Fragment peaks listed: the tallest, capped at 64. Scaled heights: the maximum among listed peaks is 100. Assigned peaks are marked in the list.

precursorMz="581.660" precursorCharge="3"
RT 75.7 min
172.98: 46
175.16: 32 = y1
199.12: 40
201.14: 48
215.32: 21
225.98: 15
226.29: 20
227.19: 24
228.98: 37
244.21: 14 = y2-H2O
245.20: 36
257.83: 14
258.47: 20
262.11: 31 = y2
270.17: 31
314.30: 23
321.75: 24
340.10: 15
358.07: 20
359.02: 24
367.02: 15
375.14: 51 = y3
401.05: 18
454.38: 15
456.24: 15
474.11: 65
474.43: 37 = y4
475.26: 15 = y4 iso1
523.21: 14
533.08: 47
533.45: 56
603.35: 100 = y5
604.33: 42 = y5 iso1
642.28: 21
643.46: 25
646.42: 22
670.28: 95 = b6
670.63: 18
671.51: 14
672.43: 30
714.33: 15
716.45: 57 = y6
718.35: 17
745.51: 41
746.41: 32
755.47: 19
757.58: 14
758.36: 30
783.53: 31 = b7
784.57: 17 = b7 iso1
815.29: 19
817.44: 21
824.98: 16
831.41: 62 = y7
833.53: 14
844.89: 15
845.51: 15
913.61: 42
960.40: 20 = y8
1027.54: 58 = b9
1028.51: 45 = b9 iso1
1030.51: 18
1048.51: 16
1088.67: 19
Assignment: ERLLSALEDLEVLSR, 0.99
Molecular formula: C75H131N21O26; Calculated mass: 1741.9574 Da; Backbone bonds with an ion: 9 of 14; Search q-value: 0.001; Protein's organism: Homo sapiens; Residues whose order the peaks leave open: E1-A6

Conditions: organism=Homo sapiens. The sample: strain: U2OS; material: cell lysate immunoprecipitate; treatment: neocarzinostatin; time: 2 h; antibody: control IgG; extract: immunoprecipitation, on-bead digestion. The protease here was trypsin. The peptide ions were fragmented by HCD; the mass spectrometer was Orbitrap Fusion Lumos. Fragment tolerance: 0.5 m/z.